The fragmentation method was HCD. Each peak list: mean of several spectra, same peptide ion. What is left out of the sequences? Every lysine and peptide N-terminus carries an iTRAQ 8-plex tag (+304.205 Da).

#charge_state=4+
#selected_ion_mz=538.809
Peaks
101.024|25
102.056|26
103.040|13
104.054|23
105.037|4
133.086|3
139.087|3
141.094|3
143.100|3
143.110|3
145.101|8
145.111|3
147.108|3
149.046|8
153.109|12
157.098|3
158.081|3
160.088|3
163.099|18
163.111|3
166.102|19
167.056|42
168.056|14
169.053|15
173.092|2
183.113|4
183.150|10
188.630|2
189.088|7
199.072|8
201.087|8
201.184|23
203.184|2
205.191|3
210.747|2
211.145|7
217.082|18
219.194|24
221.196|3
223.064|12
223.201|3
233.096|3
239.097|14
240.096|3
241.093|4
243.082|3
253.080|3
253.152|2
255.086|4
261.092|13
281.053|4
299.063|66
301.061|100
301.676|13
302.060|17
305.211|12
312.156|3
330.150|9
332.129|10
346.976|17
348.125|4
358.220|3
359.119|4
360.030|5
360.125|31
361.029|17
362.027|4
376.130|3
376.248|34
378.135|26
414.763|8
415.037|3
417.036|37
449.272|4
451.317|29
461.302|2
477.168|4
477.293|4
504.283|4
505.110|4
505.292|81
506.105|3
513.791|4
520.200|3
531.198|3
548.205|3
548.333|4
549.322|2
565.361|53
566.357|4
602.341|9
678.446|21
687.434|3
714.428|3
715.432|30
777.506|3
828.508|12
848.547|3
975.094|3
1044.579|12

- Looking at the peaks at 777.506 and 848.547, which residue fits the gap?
  The observed gap, 71.041, agrees with the residue mass of alanine (A), 71.037.

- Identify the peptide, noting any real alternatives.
  AEPLISEMEAVINK
Conf.: 0.99

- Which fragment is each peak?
  102.056 -> imm. E; 104.054 -> imm. M; 305.211 -> cleaved tag; 332.129 -> int. MEA; 348.125 -> int. SEM; 376.248 -> b1+; 451.317 -> y1+; 477.168 -> int. SEME; 477.293 -> a2+; 505.292 -> b2+; 548.333 -> y2-NH3+; 565.361 -> y2+; 566.357 -> y2+ iso1; 602.341 -> b3+; 678.446 -> y3+; 687.434 -> a4+; 715.432 -> b4+; 777.506 -> y4+; 828.508 -> b5+; 848.547 -> y5+; 1044.579 -> b7+

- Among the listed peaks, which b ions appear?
  b1, b2, b3, b4, b5 and b7.

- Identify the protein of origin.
  Transcriptional regulator SlyA (slyA, P0A8W2), residues 96 to 109.